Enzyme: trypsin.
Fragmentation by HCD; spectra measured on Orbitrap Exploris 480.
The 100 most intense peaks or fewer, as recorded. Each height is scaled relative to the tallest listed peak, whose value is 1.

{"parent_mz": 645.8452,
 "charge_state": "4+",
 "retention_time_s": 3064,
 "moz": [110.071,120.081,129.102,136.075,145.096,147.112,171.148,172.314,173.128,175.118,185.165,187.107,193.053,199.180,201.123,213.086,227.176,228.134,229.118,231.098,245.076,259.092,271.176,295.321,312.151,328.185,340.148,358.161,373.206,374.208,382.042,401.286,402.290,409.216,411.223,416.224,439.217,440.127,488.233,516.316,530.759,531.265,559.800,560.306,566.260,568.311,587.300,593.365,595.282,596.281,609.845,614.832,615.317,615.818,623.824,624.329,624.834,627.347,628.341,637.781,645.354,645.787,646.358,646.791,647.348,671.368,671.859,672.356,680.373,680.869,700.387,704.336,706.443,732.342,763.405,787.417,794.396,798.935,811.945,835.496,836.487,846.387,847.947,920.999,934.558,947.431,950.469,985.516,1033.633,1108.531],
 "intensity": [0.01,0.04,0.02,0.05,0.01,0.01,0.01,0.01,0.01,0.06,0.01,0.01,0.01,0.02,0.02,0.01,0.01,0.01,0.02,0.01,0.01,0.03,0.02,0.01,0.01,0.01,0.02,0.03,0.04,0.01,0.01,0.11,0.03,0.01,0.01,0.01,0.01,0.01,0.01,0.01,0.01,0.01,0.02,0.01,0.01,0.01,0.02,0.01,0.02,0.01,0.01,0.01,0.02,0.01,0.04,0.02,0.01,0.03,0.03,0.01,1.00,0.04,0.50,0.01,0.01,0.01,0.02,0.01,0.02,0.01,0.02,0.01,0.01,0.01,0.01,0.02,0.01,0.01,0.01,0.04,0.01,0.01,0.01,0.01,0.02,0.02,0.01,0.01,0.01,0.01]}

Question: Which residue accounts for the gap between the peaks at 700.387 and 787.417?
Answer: The two peaks differ by 87.030; this matches serine (S), residue mass 87.032.

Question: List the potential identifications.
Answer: QNPKDIHTLAQLISAYSLVDPEK (0.99)

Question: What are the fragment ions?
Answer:
147.11: y(1)
373.21: y(3)
187.11: y(3)^2
488.23: y(4)
587.30: y(5)
700.39: y(6)
787.42: y(7)
950.47: y(8)
559.80: b(10)^2
623.82: b(11)^2
416.22: b(11)^3
680.37: b(12)^2
129.10: y(1)-18
566.26: b(5)-17
615.32: b(11)-17^2
671.37: b(12)-18^2
671.86: b(12)-17^2
312.15: VDP internal
328.19: LVD internal
110.07: immonium H
136.08: immonium Y
374.21: y(3) isotope
560.31: b(10)^2 isotope
615.82: b(11)-17^2 isotope
624.33: b(11)^2 isotope
624.83: b(11)^2 2nd isotope
672.36: b(12)-17^2 isotope
680.87: b(12)^2 isotope
Probable co-eluting peptide: EEVVEIFSVLK, 2+, precursor 646.36. Ions: b(2) 259.09, b(3) 358.16, y(5) 593.37, y(6) 706.44, y(8) 934.56